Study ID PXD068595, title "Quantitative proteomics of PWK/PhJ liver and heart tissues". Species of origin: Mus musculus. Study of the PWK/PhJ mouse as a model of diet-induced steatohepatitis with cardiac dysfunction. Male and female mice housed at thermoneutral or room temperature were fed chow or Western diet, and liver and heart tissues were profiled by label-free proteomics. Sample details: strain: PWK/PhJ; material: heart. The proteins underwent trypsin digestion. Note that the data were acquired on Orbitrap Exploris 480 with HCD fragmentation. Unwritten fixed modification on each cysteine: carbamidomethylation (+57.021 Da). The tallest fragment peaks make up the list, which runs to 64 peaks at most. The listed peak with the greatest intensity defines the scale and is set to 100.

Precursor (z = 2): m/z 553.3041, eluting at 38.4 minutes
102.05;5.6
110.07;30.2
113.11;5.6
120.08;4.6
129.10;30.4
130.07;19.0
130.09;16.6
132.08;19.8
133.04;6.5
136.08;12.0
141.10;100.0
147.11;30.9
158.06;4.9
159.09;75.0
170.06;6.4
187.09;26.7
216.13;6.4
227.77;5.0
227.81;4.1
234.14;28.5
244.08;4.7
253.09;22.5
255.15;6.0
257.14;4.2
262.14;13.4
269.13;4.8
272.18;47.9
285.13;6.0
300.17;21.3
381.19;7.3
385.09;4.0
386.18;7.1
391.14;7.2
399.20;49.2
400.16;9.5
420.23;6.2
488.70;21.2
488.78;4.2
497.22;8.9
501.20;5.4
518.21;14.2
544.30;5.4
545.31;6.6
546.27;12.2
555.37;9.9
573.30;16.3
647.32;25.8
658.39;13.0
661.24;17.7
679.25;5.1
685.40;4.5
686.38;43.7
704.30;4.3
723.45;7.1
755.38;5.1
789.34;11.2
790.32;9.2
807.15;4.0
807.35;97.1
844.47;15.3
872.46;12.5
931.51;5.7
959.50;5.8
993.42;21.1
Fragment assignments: 102.05 a1, 129.10 y1-H2O, 130.09 y1-NH3, 147.11 y1, 159.09 immonium W, 216.13 y2-H2O, 234.14 y2, 269.13 b2-NH3, 420.23 y3, 488.78 y8(2+), 544.30 parent-H2O(2+), 545.31 a5, 573.30 b5, 658.39 a6, 686.38 b6, 844.47 a7, 872.46 b7, 959.50 b8
First choice: ERSSILWSK (0.99)
Modifications: none | Chemical formula: C49H80N14O15 | Theoretical neutral mass: 1104.5928 Da | Protein match: Titin (Ttn, A2ASS6) | Taxon: Mus musculus | Stretches of unproven order: R2-I5
Likely interfering peptide: LWCTFHDK/2 at m/z 553.76, with 262.14 y2, 300.17 b2, 399.20 y3, 546.27 y4, 647.32 y5, 807.35 y6, 993.42 y7